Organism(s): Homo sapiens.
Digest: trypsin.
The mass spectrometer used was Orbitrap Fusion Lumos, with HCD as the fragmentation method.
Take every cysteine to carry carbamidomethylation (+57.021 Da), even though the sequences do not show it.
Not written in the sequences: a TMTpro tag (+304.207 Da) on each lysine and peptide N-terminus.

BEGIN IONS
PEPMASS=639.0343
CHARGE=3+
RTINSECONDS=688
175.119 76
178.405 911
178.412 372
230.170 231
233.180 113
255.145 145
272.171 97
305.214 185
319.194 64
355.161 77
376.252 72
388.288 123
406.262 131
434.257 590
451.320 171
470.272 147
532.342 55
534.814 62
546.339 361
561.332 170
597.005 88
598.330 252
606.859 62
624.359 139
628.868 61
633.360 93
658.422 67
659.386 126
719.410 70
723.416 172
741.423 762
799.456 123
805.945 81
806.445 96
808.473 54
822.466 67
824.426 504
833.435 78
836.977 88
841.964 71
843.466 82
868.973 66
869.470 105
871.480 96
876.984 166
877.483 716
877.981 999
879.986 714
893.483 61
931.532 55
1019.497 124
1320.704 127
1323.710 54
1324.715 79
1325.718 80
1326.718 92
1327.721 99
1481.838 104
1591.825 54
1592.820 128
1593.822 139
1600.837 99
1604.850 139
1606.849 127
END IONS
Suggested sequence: EPQKPEQPTPR
Estimated confidence: 99%
Calculated monoisotopic mass: 1914.0820 Da
Precursor mass error: -0.5 ppm
Intensity explained: 34%
Backbone bonds with an ion: 7 of 10
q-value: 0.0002
Observed mass: 1914.081 Da
Order not shown by the fragments: P2-Q3, P5-E6, P8-T9
Identified fragments:
175.119: y1
272.171: y2
470.272: y4
598.330: y5
824.426: y7
628.868: y8 2+
1481.838: y10
741.423: y10 2+
434.257: b1
546.339: b4 2+
659.386: b6 2+
723.416: b7 2+
822.466: b9 2+
255.145: y2-NH3
406.262: a1
633.360: p-NH3 3+
355.161: PEQ internal
658.422: PQK internal
305.214: tag ion